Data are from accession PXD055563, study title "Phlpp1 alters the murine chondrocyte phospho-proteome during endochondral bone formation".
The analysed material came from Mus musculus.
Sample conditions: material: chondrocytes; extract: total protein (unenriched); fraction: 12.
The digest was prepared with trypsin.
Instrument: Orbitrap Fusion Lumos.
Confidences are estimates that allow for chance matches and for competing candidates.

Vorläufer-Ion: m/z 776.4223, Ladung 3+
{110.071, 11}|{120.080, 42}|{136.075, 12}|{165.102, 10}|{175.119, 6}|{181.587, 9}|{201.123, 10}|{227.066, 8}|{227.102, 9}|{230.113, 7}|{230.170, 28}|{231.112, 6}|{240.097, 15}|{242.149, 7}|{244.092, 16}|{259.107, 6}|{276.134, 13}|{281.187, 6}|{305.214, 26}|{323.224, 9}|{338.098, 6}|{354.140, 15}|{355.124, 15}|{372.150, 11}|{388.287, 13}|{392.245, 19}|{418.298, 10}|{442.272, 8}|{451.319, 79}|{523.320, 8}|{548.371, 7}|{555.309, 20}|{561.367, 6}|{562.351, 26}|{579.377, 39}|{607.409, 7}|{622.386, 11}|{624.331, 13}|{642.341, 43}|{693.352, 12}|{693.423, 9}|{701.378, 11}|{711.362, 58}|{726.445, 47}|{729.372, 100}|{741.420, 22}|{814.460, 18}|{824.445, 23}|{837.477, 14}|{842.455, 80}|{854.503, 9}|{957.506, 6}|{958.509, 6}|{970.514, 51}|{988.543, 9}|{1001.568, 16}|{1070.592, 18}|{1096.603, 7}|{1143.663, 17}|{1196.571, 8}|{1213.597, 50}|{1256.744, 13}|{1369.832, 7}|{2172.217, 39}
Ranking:
1. [+304.2071]-SYSSLQQDIFQFQK[+304.2071]: confident
Mods: a TMTpro tag on the N-terminus and a TMTpro tag on K14 | Formula: C94[13C]14H165N21[15N]4O31 | Precursor error: -0.2 ppm | Source protein: Golgi membrane protein 1 (Golm1, Q91XA2) | Organism: Mus musculus | Order taken from the database: Q7-D8
Peak assignments: b4 (729.37), b5 (842.46), y1 (451.32), b4-18 (711.36), b6 (970.51), b8 (1213.60), y3 (726.45), b3 (642.34), imm(F) (120.08), y2 (579.38), whole tag (305.21), y2-17 (562.35), b5-18 (824.45), b2 (555.31), b1 (392.25), a5 (814.46), int(QD) (244.09), y5 (1001.57), y4-17 (837.48), int(FQ) (276.13), b3-18 (624.33), imm(Y) (136.08), int(QQD) (372.15), a4 (701.38), int(SL) (201.12), y4 (854.50), b8-17 (1196.57), int(LQ) (242.15), y2-18 (561.37)